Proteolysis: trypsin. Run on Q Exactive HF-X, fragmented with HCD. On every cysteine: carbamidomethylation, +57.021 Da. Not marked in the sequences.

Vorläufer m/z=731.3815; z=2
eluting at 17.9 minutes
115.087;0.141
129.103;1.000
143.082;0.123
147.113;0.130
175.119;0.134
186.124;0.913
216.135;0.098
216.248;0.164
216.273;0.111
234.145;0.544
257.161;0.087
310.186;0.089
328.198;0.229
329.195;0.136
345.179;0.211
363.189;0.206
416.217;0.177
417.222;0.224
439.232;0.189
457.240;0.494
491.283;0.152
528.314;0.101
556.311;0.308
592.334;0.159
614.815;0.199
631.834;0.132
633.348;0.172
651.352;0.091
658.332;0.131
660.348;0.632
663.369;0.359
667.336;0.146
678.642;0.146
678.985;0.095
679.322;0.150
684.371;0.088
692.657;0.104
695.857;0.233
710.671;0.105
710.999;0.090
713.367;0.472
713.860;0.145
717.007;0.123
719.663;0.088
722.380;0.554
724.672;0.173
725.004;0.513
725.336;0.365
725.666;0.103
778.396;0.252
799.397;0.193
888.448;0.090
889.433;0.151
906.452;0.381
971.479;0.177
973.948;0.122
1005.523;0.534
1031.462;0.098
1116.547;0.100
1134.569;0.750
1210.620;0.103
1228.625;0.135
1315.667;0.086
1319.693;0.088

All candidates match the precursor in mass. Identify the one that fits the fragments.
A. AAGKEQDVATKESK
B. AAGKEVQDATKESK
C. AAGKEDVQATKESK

Candidate B. Per candidate, the matched b and y ions number 22 for A, 25 for B and 21 for C.

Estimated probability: 99%
Ion assignments: y1 (147.113); y2 (234.145); y3 (363.189); y4 (491.283); y5 (592.334); y6 (663.369); y7 (778.396); y8 (906.452); y9 (1005.523); y10 (1134.569); y11^2 (631.834); y12 (1319.693); y12^2 (660.348); y13^2 (695.857); b2 (143.082); b4 (328.198); b5 (457.240); b6 (556.311); b7 (684.371); b8 (799.397); b10 (971.479); b12 (1228.625); b12^2 (614.815); b13 (1315.667); b13^2 (658.332); y1-H2O (129.103); y2-H2O (216.135); y3-H2O (345.179); y8-H2O (888.448); y8-NH3 (889.433); y10-H2O (1116.547); b4-H2O (310.186); b5-H2O (439.232); b7-NH3 (667.336); b12-H2O (1210.620); a2 (115.087); a6 (528.314); precursor-H2O^2 (722.380); internal GK (186.124); internal AGK (257.161); internal DATK (416.217)